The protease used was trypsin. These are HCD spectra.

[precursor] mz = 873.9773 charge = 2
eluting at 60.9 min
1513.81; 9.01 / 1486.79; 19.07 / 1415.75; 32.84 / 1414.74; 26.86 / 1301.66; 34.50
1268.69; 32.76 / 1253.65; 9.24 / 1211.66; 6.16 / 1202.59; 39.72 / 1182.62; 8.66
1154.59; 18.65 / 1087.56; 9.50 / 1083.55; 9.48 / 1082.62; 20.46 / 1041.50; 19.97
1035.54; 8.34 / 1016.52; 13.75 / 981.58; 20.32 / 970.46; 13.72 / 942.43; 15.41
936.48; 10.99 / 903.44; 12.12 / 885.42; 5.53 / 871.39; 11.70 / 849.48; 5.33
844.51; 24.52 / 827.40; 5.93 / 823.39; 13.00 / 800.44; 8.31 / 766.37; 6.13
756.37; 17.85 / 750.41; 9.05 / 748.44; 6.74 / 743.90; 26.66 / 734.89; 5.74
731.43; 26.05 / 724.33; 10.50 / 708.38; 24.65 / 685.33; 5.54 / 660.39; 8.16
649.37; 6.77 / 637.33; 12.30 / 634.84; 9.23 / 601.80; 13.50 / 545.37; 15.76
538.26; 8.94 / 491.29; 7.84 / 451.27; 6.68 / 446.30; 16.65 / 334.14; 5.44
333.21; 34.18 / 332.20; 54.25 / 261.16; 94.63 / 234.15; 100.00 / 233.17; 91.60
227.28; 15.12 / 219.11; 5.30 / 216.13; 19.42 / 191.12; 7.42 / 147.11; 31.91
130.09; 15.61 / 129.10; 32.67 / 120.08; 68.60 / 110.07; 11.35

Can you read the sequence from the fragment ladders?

Precursor neutral mass is 1745.940 Da (m/z 873.9773, charge state 2+).

In the y series, reading runs from the C-terminus and begins at water plus a proton (19.018):
y1 147.11: +128.09 = K
y2 234.15: +87.04 = S
y3 333.21: +99.06 = V
y4 446.30: +113.09 = L/I
y5 545.37: +99.07 = V
y6 660.39: +115.02 = D
y7 731.43: +71.04 = A
y8 844.51: +113.08 = L/I
y9 981.58: +137.07 = H
y10 1082.62: +101.04 = T
y11 1211.66: +129.04 = E
y12 1268.69: +57.03 = G
y13 1415.75: +147.06 = F
y14 1486.79: +71.04 = A
What remains between the final y ion and the whole peptide (MH+)? 260.16 = maybe F + L/I; order not shown

Beginning at a proton (1.007), read the b ions from the N-terminus:
b2 261.16: +260.15 = maybe F + L/I; order not shown
b3 332.20: +71.04 = A
b? 766.37: +434.17 = a gap (residues unknown)
b? 903.44: +137.07 = H
b? 1016.52: +113.08 = L/I
b? 1087.56: +71.04 = A
b? 1202.59: +115.03 = D
b? 1301.66: +99.07 = V
b? 1414.74: +113.08 = L/I
b? 1513.81: +99.07 = V
Going from the last b ion to the whole peptide (MH+ minus water): 215.13 = maybe K + S; order not shown

From these steps alone: (260.15 Da)AFGETHLADVLVSK. Leu and Ile weigh the same, so both are written L.

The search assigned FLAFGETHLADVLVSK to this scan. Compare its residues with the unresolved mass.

260.15: FL, 260.152 by calculation
Peptide mass: 1745.935 Da (calculated).

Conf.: high
Ion assignments:
- 110.07: Imm-H
- 120.08: Imm-F
- 129.10: y1-H2O
- 130.09: y1-NH3
- 147.11: y1
- 191.12: internal AF-CO
- 216.13: y2-H2O
- 219.11: internal AF
- 233.17: a2
- 234.15: y2
- 261.16: b2
- 332.20: b3
- 333.21: y3
- 334.14: internal FGE
- 446.30: y4
- 491.29: y9²⁺
- 545.37: y5
- 601.80: b11²⁺
- 634.84: y12²⁺
- 660.39: y6
- 708.38: y13²⁺
- 731.43: y7
- 734.89: y14-H2O²⁺
- 743.90: y14²⁺
- 766.37: b7
- 800.44: y15²⁺
- 844.51: y8
- 885.42: b8-H2O
- 903.44: b8
- 981.58: y9
- 1016.52: b9
- 1082.62: y10
- 1087.56: b10
- 1202.59: b11
- 1211.66: y11
- 1268.69: y12
- 1301.66: b12
- 1414.74: b13
- 1415.75: y13
- 1486.79: y14
- 1513.81: b14